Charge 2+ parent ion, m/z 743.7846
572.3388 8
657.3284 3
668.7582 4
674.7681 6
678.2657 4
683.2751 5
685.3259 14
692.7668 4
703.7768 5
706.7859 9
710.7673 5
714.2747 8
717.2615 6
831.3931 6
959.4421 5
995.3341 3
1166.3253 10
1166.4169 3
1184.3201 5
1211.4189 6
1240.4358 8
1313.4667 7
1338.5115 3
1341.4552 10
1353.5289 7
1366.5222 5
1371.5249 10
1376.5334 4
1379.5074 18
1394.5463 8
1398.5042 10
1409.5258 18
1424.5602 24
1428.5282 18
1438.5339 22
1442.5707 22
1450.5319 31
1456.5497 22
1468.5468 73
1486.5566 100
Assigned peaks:
- y11, 1371.5249
- b6, 685.3259
- b8, 995.3341
- b10, 1211.4189
- y10-H2O, 1240.4358
- y11-H2O, 1353.5289
- a6, 657.3284
- p, 1486.5566
Best hit: DLQGRDEQSEEK + an iron(III) ion in place of three protons (+52.911 Da) (site open)
Confidence: low
Precursor neutral mass: 1485.555 Da

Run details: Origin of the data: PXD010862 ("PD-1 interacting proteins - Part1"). Organism of origin: Mus musculus. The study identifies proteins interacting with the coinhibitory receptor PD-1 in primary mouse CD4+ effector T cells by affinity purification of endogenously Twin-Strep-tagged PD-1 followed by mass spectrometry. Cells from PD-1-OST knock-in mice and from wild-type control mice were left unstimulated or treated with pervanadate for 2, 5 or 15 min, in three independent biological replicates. Experimental condition: material: CD4+ effector T cells; extract: Strep-Tactin affinity purification of PD-1 complexes. Protease: trypsin. Tandem mass spectra were obtained on Orbitrap Fusion Lumos. Where isotope peaks gave a fragment's charge, it was converted to its singly charged m/z.